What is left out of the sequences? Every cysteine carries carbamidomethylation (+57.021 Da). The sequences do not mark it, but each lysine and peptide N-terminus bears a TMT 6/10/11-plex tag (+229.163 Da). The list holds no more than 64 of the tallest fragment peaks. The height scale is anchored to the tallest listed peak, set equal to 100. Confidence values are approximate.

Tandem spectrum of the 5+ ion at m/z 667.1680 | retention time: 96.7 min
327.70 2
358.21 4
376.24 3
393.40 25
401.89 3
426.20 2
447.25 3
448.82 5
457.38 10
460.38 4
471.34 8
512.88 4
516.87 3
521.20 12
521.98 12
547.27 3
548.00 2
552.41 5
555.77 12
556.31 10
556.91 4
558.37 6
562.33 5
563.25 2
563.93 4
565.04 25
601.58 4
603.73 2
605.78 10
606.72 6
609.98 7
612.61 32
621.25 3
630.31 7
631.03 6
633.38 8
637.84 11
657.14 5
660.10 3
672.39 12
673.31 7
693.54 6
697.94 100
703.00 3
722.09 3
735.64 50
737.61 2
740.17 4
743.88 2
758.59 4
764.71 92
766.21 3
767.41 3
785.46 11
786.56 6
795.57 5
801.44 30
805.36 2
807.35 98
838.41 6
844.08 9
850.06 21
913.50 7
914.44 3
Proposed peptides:
  QISNLQQSISDAEQRGEN[+0.9840]ALKDAK [fairly high]
Formula: C132[13C]12H242N37[15N]3O49
Matched intensity: 64%
Backbone bonds with an ion: 11 of 23
Protein match: Keratin, type II cytoskeletal 1 (KRT1, P04264)
Position in protein: 418-441
Order not fixed by the main ion series: Q1-I2, S10-K21
Fragment annotation:
327.70 2 ?
358.21 4 ?
376.24 3 y1
393.40 25 b5++
401.89 3 ?
426.20 2 ?
447.25 3 y2
448.82 5 ?
457.38 10 b6++
460.38 4 ?
471.34 8 b2
512.88 4 ?
516.87 3 ?
521.20 12 ?
521.98 12 ?
547.27 3 ?
548.00 2 ?
552.41 5 ?
555.77 12 ?
556.31 10 ?
556.91 4 ?
558.37 6 b3
562.33 5 y3
563.25 2 ?
563.93 4 ?
565.04 25 b8++
601.58 4 ?
603.73 2 ?
605.78 10 ?
606.72 6 ?
609.98 7 ?
612.61 32 ?
621.25 3 ?
630.31 7 ?
631.03 6 ?
633.38 8 ?
637.84 11 ?
657.14 5 ?
660.10 3 ?
672.39 12 b4
673.31 7 b4 M+1
693.54 6 ?
697.94 100 y15+++
703.00 3 ?
722.09 3 ?
735.64 50 y16+++
737.61 2 ?
740.17 4 ?
743.88 2 ?
758.59 4 ?
764.71 92 y17+++
766.21 3 ?
767.41 3 ?
785.46 11 b5
786.56 6 b5 M+1
795.57 5 ?
801.44 30 ?
805.36 2 ?
807.35 98 y18+++
838.41 6 ?
844.08 9 ?
850.06 21 y19+++
913.50 7 b6
914.44 3 b6 M+1

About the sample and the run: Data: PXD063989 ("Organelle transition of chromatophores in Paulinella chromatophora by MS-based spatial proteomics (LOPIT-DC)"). The biological source of the sample is Paulinella chromatophora. Spatial proteomics (LOPIT-DC) of the amoeba Paulinella chromatophora to map protein localisation, including the recently acquired photosynthetic chromatophore organelle. Four independent cultures were lysed and fractionated by differential ultracentrifugation into 10 fractions plus whole cell lysate, which were TMT-labelled and pooled per replicate. Digestion: trypsin. Fragmentation: CID; instrument: Orbitrap Fusion Lumos. Fragment tolerance: 0.5 m/z.